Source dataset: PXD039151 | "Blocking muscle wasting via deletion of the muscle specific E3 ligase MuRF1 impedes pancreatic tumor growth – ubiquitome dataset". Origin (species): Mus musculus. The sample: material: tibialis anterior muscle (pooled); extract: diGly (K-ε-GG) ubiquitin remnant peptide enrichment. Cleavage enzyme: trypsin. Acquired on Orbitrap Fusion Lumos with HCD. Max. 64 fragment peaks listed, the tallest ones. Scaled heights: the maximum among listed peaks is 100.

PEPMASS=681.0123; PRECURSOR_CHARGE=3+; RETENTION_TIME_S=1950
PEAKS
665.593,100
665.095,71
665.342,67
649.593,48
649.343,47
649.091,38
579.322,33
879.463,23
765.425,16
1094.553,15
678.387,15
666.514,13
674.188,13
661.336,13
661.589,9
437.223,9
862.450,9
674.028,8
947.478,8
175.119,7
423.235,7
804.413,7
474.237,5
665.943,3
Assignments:
mz,ion
175.119,y1 +R
423.235,y3 +FT
579.322,y5 +GV
678.387,y6 +V
765.425,y7 +S
879.463,y8 +N
1094.553,y10 +SQ
437.223,b3 +HGK[GG]
947.478,b8
474.237,b8++
862.450,y8-NH3
Putative peptide: HGK[GG]PVNAESQNSVGVFTR
Match confidence: 90%
PTMs: a diglycine remnant of ubiquitin on K3
Calculated mass: 2040.0137 Da
Backbone bonds with an ion: 8 of 17
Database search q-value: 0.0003
Species: Mus musculus
Measured neutral mass: 2040.015 Da
Stretches of unproven order: H1-K3, P4-E8, S9-Q10, G14-V15, F16-T17